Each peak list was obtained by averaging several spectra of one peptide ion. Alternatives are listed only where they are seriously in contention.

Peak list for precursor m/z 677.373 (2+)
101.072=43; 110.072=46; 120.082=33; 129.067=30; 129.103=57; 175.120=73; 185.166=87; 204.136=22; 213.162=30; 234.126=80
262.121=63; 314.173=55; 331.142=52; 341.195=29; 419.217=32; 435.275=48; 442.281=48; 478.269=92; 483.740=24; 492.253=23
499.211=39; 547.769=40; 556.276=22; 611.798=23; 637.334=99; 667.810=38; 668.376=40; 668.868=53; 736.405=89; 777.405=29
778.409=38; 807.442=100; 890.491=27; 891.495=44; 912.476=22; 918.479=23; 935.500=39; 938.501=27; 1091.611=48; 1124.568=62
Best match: VIGEGWNRPIGR (prob. 90%)
Modified residues: none; Matched intensity: 29%; Backbone bonds with an ion: 4 of 11; Protein: tRNA-specific adenosine deaminase (tadA, P68398); Protein positions: 40-51; Protein's organism: Escherichia coli; Order taken from the database: V1-I2, G3-E4, G5-R8, P9-G11
Assigned peaks:
y1 175.12
a2 185.17
b2 213.16
y4 442.28
y8^2+ 478.27
p-H2O^2+ 668.38
p-NH3^2+ 668.87
b8 912.48
y8-NH3 938.50
y10-NH3 1124.57

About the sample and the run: The analysed material came from Escherichia coli. Acquired with HCD fragmentation.